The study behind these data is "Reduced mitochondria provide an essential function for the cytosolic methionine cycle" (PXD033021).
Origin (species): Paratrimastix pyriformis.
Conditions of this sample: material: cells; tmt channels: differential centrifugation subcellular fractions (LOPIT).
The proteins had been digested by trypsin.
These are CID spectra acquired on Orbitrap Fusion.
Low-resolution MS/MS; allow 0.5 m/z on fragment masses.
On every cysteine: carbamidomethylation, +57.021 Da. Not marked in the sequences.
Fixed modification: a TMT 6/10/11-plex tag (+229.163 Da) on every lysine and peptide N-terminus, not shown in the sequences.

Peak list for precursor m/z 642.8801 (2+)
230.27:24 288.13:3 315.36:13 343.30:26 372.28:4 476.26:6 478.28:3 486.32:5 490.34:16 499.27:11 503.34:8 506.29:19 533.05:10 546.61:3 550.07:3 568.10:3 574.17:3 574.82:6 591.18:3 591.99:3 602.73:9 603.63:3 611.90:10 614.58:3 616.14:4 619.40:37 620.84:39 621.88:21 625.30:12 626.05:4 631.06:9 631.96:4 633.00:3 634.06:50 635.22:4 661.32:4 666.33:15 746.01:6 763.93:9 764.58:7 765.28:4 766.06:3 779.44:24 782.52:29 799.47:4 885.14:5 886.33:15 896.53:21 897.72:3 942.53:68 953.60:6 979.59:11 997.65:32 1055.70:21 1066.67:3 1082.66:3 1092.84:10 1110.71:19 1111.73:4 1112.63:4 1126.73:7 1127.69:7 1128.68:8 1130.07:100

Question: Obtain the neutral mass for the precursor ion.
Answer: 1283.746 Da [(m/z − 1.00728) × 2].

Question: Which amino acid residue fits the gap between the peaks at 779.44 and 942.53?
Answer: The gap equals 163.09 and corresponds to tyrosine (Y), which has a residue mass of 163.06.

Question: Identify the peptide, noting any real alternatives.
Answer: {"LYLYNTIR": 0.99}

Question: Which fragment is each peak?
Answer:
  288.13 y2
  315.36 a1
  343.30 b1
  372.28 y3-NH3
  478.28 a2
  486.32 y4-NH3
  503.34 y4
  506.29 b2
  619.40 b3
  634.06 precursor-H2O++
  666.33 y5
  764.58 b4-H2O
  779.44 y6
  782.52 b4
  896.53 b5
  897.72 b5 iso1
  942.53 y7
  979.59 b6-H2O
  997.65 b6
  1082.66 a7
  1110.71 b7
  1111.73 b7 iso1

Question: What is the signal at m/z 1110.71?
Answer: What appears at m/z 1110.71 is b7, namely the first 7 residues (LYLYNTI), charge 1+.

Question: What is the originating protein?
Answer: T-complex protein 1 subunit epsilon (PAPYR_797, A0ABQ8UUH6), residues 42 to 49.

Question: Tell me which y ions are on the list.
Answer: y2, y4, y5, y6 and y7.

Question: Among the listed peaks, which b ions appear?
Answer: b1, b2, b3, b4, b5, b6 and b7.